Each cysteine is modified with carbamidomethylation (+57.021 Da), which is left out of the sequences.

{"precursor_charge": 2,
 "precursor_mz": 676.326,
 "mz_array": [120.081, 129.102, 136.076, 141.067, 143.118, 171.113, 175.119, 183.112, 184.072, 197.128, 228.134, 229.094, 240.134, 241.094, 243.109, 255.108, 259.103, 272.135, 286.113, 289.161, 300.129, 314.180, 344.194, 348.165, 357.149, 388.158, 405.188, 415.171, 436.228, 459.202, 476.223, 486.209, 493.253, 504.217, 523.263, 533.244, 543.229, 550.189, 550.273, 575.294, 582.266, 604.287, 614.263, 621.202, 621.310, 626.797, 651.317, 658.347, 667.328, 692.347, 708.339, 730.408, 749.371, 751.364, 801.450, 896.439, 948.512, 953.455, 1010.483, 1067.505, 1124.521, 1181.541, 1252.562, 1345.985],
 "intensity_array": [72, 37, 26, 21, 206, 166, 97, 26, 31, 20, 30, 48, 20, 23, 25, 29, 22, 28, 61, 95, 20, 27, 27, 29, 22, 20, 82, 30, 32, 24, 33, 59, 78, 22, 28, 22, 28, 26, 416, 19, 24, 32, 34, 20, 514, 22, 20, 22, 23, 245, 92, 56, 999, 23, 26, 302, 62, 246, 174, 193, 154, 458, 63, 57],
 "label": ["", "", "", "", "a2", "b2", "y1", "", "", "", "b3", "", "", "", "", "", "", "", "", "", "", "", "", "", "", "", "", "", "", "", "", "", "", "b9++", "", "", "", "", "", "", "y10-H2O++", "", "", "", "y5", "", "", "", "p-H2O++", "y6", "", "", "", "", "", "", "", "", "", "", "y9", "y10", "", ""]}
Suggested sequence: GIGREM[Oxidation]AM[Oxidation]ELGR - probable, 90%
Modified residues: oxidation on M6 and oxidation on M8; Backbone bonds with an ion: 6 of 11; Source protein: Tetrahydroxynaphthalene reductase (BJF96_g3238, A0A2J8DAY2)

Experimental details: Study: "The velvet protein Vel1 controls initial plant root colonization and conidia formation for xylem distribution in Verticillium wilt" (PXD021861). Taxon: Verticillium dahliae JR2. Digestion enzyme: trypsin. Mass spectrometer used: Q Exactive HF. Fragments with a clear isotope pattern were recalculated as singly charged ions.